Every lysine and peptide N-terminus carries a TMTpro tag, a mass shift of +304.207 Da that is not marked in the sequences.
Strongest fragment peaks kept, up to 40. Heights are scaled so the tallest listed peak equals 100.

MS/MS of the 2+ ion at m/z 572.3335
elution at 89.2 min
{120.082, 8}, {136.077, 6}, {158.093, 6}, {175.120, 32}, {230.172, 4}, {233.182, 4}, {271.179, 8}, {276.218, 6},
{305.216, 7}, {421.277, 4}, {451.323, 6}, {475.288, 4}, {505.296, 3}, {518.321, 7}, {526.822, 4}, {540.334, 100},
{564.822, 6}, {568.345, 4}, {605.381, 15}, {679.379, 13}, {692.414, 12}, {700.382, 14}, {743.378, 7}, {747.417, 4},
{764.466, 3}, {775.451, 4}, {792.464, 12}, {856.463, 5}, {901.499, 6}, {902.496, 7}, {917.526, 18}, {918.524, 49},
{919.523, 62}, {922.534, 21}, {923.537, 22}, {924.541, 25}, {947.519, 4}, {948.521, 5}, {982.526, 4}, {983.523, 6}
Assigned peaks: 120.082: imm. F, 158.093: y1-17, 175.120: y1, 271.179: y2-17, 305.216: cleaved tag, 475.288: b2-64, 540.334: prec-64^2, 605.381: y5, 679.379: b4-64, 692.414: y6, 743.378: b4, 792.464: b5-64, 856.463: b5
Call: M[Oxidation]SFGLLR (confidence 99%)
Modified residues: oxidation on M1; Theoretical neutral mass: 1142.6443 Da; Error: +7.2 ppm; Explained intensity: 43%; Species: Mus musculus; Neutral mass: 1142.652 Da

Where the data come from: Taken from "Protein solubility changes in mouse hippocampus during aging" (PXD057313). Origin (species): Mus musculus. The study examines how protein solubility changes in the mouse hippocampus during aging, profiling soluble and insoluble protein fractions. Samples from different ages and fractions were labelled with 18-plex TMT, pooled, and fractionated by basic pH reverse phase chromatography, so each run holds all conditions. Conditions of this sample: run type: fraction series; material: hippocampus; fraction: 8. Proteins were cut into peptides with trypsin. Mass spectrometer: Orbitrap Exploris 480. Fragmentation method: HCD.